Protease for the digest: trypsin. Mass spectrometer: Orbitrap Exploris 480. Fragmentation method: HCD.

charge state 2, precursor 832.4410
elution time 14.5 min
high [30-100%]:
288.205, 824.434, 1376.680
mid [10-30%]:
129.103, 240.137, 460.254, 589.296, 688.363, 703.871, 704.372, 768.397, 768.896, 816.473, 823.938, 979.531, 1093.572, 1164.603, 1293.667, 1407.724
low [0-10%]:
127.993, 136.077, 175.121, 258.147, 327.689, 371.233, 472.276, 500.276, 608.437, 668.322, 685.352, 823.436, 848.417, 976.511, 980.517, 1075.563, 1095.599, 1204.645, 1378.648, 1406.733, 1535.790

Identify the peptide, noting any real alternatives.
KELEANYKVEGDLR (prob. 99%)

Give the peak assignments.
136.08 = imm(Y) | 175.12 = y1 | 240.14 = b2-18 | 258.15 = b2 | 288.21 = y2 | 371.23 = b3 | 460.25 = y4 | 472.28 = a4 | 500.28 = b4 | 589.30 = y5 | 668.32 = b6-17 | 685.35 = b6 | 688.36 = y6 | 703.87 = y12(2+) | 704.37 = y12(2+) M+1 | 768.40 = y13(2+) | 768.90 = y13(2+) M+1 | 816.47 = y7 | 823.44 = parent-18(2+) | 823.94 = parent-17(2+) | 824.43 = parent-17(2+) M+1 | 848.42 = b7 | 976.51 = b8 | 979.53 = y8 | 1075.56 = b9 | 1093.57 = y9 | 1164.60 = y10 | 1204.65 = b10 | 1293.67 = y11 | 1376.68 = b12 | 1406.73 = y12 | 1407.72 = y12 M+1 | 1535.79 = y13

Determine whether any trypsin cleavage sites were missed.
Yes: after K1 and K8 (2 in all).

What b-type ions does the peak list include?
b2, b3, b4, b6, b7, b8, b9, b10 and b12.

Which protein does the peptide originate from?
Small ribosomal subunit protein uS13 (rpsM, A0A4P6HQJ0, Solidesulfovibrio carbinolicus), residues 58 to 71.